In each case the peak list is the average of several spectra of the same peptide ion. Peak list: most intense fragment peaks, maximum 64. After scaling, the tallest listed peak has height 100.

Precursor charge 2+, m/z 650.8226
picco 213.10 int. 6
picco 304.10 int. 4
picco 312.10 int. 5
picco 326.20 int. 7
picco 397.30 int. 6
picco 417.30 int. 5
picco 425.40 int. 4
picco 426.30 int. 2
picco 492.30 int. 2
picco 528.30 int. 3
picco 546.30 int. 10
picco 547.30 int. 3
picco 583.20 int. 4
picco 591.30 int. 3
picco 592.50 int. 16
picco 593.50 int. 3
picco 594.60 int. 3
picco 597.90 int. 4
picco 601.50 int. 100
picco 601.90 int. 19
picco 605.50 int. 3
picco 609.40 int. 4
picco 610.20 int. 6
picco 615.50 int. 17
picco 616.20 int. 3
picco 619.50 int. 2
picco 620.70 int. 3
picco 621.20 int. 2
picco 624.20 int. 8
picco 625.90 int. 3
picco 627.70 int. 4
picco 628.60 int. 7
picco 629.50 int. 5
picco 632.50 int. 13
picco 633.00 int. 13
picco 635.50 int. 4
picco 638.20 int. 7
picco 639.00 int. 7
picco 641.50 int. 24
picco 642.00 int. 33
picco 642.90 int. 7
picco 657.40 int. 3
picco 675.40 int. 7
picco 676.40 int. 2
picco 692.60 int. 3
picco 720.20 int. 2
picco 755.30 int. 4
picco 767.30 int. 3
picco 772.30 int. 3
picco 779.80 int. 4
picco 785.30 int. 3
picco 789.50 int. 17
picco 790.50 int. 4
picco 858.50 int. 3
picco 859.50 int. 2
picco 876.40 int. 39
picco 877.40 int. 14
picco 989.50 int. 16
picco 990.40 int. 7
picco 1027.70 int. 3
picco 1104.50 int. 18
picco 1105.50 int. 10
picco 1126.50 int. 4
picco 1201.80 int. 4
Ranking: {"VPDLSNEEIER": "99%"}
Modifications: none; Molecular formula: C54H89N15O22; Intensity explained: 60%; Backbone bonds with an ion: 10 of 10; Taxon: Schizosaccharomyces pombe
Assigned peaks: 601.50 y10^2, 876.40 y7, 642.00 prec-H2O^2, 1104.50 y9, 789.50 y6, 592.50 y10-H2O^2, 989.50 y8, 877.40 y7 iso1, 546.30 y4, 1105.50 y9 iso1, 675.40 y5, 990.40 y8 iso1, 397.30 a4, 417.30 y3, 312.10 b3, 755.30 b7, 304.10 y2, 790.50 y6 iso1, 1126.50 b10, 547.30 y4 iso1, 858.50 y7-H2O, 657.40 y5-H2O, 772.30 y6-NH3, 528.30 y4-H2O, 676.40 y5 iso1

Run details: Sample species: Schizosaccharomyces pombe. Fragment ions were generated by CID. Fragment tolerance: 0.5 m/z.